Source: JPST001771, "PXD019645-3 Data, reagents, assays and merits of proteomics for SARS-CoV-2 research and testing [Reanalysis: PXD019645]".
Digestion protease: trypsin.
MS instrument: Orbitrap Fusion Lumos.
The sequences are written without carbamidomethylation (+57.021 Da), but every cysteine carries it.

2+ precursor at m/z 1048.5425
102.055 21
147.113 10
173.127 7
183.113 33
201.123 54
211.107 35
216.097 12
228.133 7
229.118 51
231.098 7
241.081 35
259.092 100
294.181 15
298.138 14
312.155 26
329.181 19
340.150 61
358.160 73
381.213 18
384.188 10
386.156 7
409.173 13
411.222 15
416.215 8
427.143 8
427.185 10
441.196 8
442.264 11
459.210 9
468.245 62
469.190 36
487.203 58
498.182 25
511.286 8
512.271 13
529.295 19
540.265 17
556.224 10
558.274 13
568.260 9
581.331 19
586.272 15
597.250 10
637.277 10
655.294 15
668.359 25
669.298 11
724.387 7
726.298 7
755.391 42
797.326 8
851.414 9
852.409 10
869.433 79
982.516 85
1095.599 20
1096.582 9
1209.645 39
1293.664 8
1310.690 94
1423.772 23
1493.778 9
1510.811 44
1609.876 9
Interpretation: EVEEVSITNIINSSISSFK
Estimated confidence: 99%
Precursor error: +0.9 ppm
Matched intensity: 81%
Backbone bonds with an ion: 17 of 18
Precursor neutral mass: 2095.070 Da
Residues whose order the peaks leave open: E1-V2
Interpreted peaks: y1 at 147.11 | y2 at 294.18 | y3 at 381.21 | y4 at 468.25 | y5 at 581.33 | y6 at 668.36 | y7 at 755.39 | y8 at 869.43 | y9 at 982.52 | y10 at 1095.60 | y11 at 1209.65 | y12 at 1310.69 | y13 at 1423.77 | y14 at 1510.81 | y15 at 1609.88 | b2 at 229.12 | b3 at 358.16 | b4 at 487.20 | b5 at 586.27 | y8-H2O at 851.41 | y8-NH3 at 852.41 | y12-NH3 at 1293.66 | y14-NH3 at 1493.78 | b2-H2O at 211.11 | b3-H2O at 340.15 | b4-H2O at 469.19 | b5-H2O at 568.26 | b6-H2O at 655.29 | a1 at 102.06 | a2 at 201.12 | a4 at 459.21 | a5 at 558.27 | int. TN at 216.10 | int. NI at 228.13 | int. EE-CO at 231.10 | int. EE-H2O at 241.08 | int. EE at 259.09 | int. ITN at 329.18 | int. SITN at 416.22 | int. ITNI at 442.26